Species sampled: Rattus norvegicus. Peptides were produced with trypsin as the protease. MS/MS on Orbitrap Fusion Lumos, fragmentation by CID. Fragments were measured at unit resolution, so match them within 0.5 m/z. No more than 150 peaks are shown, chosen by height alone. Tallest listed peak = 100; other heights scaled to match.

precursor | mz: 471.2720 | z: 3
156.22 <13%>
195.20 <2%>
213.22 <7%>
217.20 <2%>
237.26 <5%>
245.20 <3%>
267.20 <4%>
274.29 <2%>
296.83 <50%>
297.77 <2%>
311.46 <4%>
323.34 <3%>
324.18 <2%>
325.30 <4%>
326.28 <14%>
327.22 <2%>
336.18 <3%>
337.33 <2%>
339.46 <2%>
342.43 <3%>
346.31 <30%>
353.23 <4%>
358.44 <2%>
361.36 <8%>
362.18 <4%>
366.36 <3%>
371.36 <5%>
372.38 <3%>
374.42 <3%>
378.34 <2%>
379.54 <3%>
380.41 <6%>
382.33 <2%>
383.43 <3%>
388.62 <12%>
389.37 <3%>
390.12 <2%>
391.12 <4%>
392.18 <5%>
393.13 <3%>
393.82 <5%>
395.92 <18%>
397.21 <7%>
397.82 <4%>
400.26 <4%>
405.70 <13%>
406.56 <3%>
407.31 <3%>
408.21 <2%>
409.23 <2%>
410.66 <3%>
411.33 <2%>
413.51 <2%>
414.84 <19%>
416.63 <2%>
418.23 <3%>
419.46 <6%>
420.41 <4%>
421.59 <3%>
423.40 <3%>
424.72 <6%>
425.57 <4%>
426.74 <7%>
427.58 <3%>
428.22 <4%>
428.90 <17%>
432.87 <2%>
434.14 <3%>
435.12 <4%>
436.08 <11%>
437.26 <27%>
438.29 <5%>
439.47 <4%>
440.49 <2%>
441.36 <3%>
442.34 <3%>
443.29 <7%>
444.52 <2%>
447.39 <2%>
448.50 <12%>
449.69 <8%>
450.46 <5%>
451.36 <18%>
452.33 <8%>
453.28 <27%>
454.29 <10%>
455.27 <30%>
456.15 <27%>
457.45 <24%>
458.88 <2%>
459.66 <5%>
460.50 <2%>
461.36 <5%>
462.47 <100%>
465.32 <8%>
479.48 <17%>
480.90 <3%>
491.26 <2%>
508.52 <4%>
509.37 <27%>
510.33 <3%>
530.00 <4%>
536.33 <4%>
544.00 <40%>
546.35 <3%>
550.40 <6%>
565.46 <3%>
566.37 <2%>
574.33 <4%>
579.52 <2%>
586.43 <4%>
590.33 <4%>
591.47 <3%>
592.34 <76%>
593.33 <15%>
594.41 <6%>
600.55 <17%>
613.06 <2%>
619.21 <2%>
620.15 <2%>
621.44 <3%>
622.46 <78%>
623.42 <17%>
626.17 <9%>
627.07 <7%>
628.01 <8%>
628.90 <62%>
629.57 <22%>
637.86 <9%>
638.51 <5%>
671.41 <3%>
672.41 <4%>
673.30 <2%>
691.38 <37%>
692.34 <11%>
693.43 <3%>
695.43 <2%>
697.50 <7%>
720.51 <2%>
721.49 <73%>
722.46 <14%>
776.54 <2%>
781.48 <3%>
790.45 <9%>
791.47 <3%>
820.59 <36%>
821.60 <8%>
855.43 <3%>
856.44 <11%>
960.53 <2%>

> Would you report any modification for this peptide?
Reportable modification: yes; a TMTpro tag on the N-terminus.

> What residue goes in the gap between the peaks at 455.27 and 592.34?
Gap 137.07: histidine (H), residue mass 137.06.

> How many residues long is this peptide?
Its length is 10 residues.

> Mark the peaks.
156.22	y1
213.22	y2
326.28	y3
455.27	y4
592.34	y5
296.83	y5²⁺
691.38	y6
346.31	y6²⁺
790.45	y7
395.92	y7²⁺
960.53	y9
509.37	b2
622.46	b3
721.49	b4
820.59	b5
479.48	b6²⁺
544.00	b7²⁺
600.55	b8²⁺
628.90	b9²⁺
437.26	y4-H2O
438.29	y4-H2O isotope
510.33	b2 isotope
593.33	y5 isotope
623.42	b3 isotope
692.34	y6 isotope
722.46	b4 isotope
791.47	y7 isotope
821.60	b5 isotope

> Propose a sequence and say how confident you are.
(tmtpro)-FGIVVHELGH (high)

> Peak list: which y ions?
y1, y2, y3, y4, y5, y6, y7 and y9.

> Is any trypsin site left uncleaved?
None present.

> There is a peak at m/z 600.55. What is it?
That peak, m/z 600.55, is b8²⁺: the first 8 residues (FGIVVHEL), charge 2+.